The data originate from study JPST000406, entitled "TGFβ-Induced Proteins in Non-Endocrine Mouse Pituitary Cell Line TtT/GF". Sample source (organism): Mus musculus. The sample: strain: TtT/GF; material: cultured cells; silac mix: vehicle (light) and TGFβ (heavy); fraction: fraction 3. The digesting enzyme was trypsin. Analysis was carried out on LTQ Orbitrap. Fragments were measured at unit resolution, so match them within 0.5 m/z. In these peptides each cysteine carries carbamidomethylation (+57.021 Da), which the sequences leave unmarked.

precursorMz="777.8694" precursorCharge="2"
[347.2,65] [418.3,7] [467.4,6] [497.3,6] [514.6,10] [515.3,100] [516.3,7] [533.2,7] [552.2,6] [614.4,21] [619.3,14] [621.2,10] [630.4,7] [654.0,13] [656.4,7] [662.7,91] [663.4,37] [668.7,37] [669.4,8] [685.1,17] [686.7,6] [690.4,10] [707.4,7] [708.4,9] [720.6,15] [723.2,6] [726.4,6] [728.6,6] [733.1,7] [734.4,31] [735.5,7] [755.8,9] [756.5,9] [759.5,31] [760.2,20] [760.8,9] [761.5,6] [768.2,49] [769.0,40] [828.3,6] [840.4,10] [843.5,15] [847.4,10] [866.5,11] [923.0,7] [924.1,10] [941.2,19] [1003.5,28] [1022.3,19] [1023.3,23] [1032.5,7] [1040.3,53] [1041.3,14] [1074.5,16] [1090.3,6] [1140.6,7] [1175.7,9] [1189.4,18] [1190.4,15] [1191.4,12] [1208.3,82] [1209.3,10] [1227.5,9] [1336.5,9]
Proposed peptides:
#1 FAFDACNDVPAPPK[Label:13C(6)], confident, 99%
Mods: a heavy SILAC label on K14 | Molecular formula: C64[13C]6H101N17O21S | Calculated monoisotopic mass: 1553.7280 Da | Mass error: -2.4 ppm | Intensity explained: 39% | Cleavages seen: 9 of 13 | Observed mass: 1553.724 Da | Residues the ladder does not order: F1-A2, N7-D8, P12-K14
Interpreted peaks:
y3	347.2
y4	418.3
y5	515.3
y6	614.4
y8	843.5
y9	1003.5
y10	1074.5
y11	1189.4
y12	1336.5
y12(2+)	668.7
b5	552.2
b8	941.2
b9	1040.3
y5-18	497.3
b9-18	1022.3
b9-17	1023.3
y5 isotope	516.3
b9 isotope	1041.3